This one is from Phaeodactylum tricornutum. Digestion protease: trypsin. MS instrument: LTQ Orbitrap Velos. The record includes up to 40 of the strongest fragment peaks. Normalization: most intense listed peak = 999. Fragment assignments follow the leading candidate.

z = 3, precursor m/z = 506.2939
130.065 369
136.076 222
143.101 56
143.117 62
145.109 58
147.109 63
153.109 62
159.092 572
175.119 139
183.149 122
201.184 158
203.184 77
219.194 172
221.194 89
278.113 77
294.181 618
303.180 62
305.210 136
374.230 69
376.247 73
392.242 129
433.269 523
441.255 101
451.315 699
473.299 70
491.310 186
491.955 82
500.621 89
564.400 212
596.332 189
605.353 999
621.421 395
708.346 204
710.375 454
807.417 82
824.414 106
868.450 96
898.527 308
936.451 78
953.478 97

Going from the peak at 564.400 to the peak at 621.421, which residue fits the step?
The two peaks differ by 57.021; this matches glycine (G), residue mass 57.021.

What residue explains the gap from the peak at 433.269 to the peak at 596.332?
Gap 163.063: tyrosine (Y), residue mass 163.063.

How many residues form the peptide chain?
7 amino acid residues.

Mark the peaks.
451.32 (y1+) | 564.40 (y2+) | 621.42 (y3+) | 433.27 (b1+) | 596.33 (b2+) | 710.38 (b3+) | 953.48 (b5+) | 936.45 (b5-NH3+) | 500.62 (p-NH3+++) | 278.11 (int. YN) | 136.08 (immonium Y) | 159.09 (immonium W) | 305.21 (intact tag)

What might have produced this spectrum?
[iTRAQ8plex]-QYNWGLK[iTRAQ8plex]
Probability: 99%

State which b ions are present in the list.
b1, b2, b3 and b5.

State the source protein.
Ribosomal protein L37 (PTTT1_LOCUS43732, A0A8J9SGK1), residues 46 to 52.

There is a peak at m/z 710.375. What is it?
You are looking at b3+ at m/z 710.375, which corresponds to the first 3 residues (QYN), charge 1+.

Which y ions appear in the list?
y1, y2 and y3.